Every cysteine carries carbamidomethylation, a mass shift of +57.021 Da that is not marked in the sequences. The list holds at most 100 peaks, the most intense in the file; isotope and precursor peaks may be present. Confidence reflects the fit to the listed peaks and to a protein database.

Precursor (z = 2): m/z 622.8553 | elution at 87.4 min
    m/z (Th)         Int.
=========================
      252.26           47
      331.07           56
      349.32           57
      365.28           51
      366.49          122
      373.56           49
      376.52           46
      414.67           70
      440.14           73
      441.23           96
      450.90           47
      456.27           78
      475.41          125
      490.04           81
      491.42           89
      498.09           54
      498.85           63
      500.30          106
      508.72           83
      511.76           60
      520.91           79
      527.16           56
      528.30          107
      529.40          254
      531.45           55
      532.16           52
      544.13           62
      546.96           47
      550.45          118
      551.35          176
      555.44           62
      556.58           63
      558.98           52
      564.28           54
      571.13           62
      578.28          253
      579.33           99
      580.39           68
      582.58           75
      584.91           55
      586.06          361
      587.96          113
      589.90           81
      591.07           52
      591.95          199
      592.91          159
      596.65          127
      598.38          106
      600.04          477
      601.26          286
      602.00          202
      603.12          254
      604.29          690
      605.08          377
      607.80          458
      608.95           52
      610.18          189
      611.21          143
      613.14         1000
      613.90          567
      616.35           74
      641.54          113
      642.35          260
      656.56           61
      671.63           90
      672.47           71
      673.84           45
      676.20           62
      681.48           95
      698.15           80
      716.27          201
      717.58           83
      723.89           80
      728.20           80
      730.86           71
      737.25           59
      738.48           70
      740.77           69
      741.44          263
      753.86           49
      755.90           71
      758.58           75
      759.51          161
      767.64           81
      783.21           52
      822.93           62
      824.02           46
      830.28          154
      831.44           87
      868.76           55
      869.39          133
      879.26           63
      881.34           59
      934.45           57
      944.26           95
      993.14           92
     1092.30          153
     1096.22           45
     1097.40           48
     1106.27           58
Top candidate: DLFQVIYNVK(+6.02) - 99%
Molecular formula: C53[13C]6H91N13O16; Monoisotopic mass: 1243.6908 Da; Bond coverage: 8 of 9; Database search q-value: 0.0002; Source protein: Disabled homolog 2 (Dab2, P98078); Residues: 164-173; Protein's organism: Mus musculus; Observed mass: 1243.696 Da; Stretches of unproven order: D1-L2
Peak annotations:
252.26 → y2
508.72 → y8++
529.40 → y4
603.12 → b5
642.35 → y5
716.27 → b6
741.44 → y6
869.39 → y7
879.26 → b7
1092.30 → b9

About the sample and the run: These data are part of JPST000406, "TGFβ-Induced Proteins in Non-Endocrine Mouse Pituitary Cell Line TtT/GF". The analysed material came from Mus musculus. Experimental condition: strain: TtT/GF; material: cultured cells; silac mix: vehicle (light) and SB431542 TGFβ receptor I inhibitor (heavy); fraction: fraction 6. Proteolytic enzyme: trypsin. Note that the instrument was LTQ Orbitrap. Fragment m/z values are accurate only to about 0.5.